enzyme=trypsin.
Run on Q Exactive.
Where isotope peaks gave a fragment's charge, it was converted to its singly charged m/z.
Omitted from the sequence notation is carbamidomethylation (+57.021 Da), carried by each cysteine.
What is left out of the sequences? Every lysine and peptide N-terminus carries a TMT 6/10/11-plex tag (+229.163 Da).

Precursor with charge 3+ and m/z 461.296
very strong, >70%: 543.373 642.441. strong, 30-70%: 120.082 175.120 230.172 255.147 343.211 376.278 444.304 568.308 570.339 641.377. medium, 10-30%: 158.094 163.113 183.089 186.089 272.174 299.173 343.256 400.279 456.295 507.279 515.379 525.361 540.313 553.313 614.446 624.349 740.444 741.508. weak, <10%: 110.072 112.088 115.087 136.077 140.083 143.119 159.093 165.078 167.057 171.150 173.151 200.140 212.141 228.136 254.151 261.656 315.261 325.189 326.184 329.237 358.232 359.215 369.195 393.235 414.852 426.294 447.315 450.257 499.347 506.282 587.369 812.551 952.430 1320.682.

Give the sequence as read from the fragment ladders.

The precursor is at m/z 461.296, its charge is 3+, and its neutral mass is 1380.866 Da.

Starting from water plus a proton (19.018), the y series reads from the C-terminus:
y1 175.120: +156.102 = R
y2 272.174: +97.054 = P
y3 343.211: +71.037 = A
y4 456.295: +113.084 = L/I
y5 570.339: +114.044 = N
y6 641.377: +71.038 = A
y7 740.444: +99.067 = V
Last y -> MH+ (whole peptide): 641.43 = an unresolved gap

Beginning at a proton (1.007), read the b ions from the N-terminus:
b1 343.256: +342.249 = L/I with the terminal +229.16
b2 444.304: +101.048 = T
b3 543.373: +99.069 = V
b4 642.441: +99.068 = V
b5 741.508: +99.067 = V
b6 812.551: +71.043 = A

Answer: the peptide is LTVVVANLAPR, with calculated mass 1380.866 Da. Caveat: nothing in these steps tells L from I.

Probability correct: 99%
Explained peaks:
112.088,imm. R-NH3
158.094,y_1-NH3
175.120,y_1
186.089,internal AN
200.140,internal NL-CO
228.136,internal NL
230.172,tag ion
255.147,y_2-NH3
272.174,y_2
299.173,internal ANL
315.261,a_1
326.184,y_3-NH3
343.211,y_3
343.256,b_1
426.294,b_2-H2O
444.304,b_2
456.295,y_4
515.379,a_3
525.361,b_3-H2O
543.373,b_3
553.313,y_5-NH3
570.339,y_5
614.446,a_4
624.349,y_6-NH3
641.377,y_6
642.441,b_4
740.444,y_7
741.508,b_5
812.551,b_6